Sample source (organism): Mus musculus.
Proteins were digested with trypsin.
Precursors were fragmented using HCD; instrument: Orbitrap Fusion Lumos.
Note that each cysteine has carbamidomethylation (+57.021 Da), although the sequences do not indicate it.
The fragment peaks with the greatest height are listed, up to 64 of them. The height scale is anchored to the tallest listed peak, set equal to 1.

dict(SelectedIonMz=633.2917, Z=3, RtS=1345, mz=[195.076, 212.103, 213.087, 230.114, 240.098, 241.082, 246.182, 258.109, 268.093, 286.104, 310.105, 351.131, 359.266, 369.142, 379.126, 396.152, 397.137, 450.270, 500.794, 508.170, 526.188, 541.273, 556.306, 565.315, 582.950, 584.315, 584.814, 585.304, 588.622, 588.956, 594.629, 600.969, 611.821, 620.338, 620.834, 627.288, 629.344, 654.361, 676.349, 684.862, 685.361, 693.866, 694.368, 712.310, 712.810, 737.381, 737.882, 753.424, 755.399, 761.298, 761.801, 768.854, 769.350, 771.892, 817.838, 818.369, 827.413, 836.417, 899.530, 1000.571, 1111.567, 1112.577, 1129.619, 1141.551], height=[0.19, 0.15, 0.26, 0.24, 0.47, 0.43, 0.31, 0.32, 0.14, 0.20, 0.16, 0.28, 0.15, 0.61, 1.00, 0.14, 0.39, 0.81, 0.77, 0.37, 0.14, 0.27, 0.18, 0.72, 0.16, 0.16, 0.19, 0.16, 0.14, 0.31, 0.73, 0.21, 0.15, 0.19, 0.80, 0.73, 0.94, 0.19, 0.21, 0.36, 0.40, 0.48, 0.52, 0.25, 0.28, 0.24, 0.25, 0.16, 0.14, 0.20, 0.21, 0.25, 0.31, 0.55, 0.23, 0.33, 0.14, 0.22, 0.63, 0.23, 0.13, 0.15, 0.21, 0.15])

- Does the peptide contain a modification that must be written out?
  Yes, report phosphorylation on S3.

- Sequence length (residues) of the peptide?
  It contains 16 residues.

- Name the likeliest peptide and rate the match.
  QES(+79.97)SEQETPTRGELVK (95%)

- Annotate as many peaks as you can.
  230.114 [a2], 240.098 [b2-18], 241.082 [b2-17], 246.182 [y2], 258.109 [b2], 359.266 [y3], 450.270 [y8^2], 500.794 [y9^2], 541.273 [int PTRGE], 556.306 [y10-18^2], 565.315 [y10^2], 620.338 [y11-18^2], 620.834 [y11-17^2], 627.288 [p-18^3], 629.344 [y11^2], 654.361 [int PTRGEL], 684.862 [y12-18^2], 685.361 [y12-18^2 M+1], 693.866 [y12^2], 694.368 [y12^2 M+1], 737.381 [y13^2], 737.882 [y13^2 M+1], 761.298 [b13-18^2], 761.801 [b13-18^2 M+1], 771.892 [y14-98^2], 817.838 [b14-18^2], 836.417 [y15-98^2], 899.530 [y8], 1000.571 [y9], 1129.619 [y10]

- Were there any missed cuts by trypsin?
  1, located after R11.